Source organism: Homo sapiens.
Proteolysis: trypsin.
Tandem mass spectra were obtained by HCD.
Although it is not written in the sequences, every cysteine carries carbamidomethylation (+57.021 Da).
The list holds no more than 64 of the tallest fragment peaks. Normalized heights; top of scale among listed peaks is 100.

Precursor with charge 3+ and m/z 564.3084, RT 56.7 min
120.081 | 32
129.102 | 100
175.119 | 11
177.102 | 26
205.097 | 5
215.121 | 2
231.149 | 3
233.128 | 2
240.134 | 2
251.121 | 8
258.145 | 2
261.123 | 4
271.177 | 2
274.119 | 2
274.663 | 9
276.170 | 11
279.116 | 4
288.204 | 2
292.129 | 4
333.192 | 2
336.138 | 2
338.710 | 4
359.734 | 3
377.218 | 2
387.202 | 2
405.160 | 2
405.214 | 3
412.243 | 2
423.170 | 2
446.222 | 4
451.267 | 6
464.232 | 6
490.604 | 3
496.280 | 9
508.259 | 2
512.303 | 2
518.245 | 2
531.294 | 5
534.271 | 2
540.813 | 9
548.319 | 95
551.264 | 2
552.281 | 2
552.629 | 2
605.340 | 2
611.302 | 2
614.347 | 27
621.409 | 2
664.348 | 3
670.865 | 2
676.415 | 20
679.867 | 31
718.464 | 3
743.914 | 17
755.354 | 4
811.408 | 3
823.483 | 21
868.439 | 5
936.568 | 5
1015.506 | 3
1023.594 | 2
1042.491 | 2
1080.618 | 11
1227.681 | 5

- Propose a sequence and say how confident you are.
  GFKMFGSLFKPYIR
Estimated confidence: near certain
Runners-up: n/a

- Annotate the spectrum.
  [(120.081, "imm F"), (175.119, "y1"), (177.102, "a2"), (205.097, "b2"), (233.128, "int. PY-CO"), (240.134, "int. GSL-H2O"), (251.121, "int. MF-CO"), (258.145, "int. GSL"), (261.123, "int. PY"), (271.177, "y2-NH3"), (274.119, "int. FGS-H2O"), (274.663, "y4²⁺"), (276.170, "int. FK"), (279.116, "int. MF"), (288.204, "y2"), (292.129, "int. FGS"), (333.192, "b3"), (336.138, "int. MFG"), (338.710, "y5²⁺"), (405.214, "int. FGSL"), (412.243, "y6²⁺"), (423.170, "int. MFGS"), (446.222, "b4-H2O"), (451.267, "y3"), (464.232, "b4"), (496.280, "y12³⁺"), (508.259, "b9²⁺"), (512.303, "y8²⁺"), (531.294, "y4-NH3"), (540.813, "y9²⁺"), (548.319, "y4"), (605.340, "y10-H2O²⁺"), (611.302, "b5"), (614.347, "y10²⁺"), (670.865, "y11-H2O²⁺"), (676.415, "y5"), (679.867, "y11²⁺"), (743.914, "y12²⁺"), (755.354, "b7"), (823.483, "y6"), (868.439, "b8"), (936.568, "y7"), (1015.506, "b9"), (1023.594, "y8"), (1080.618, "y9"), (1227.681, "y10")]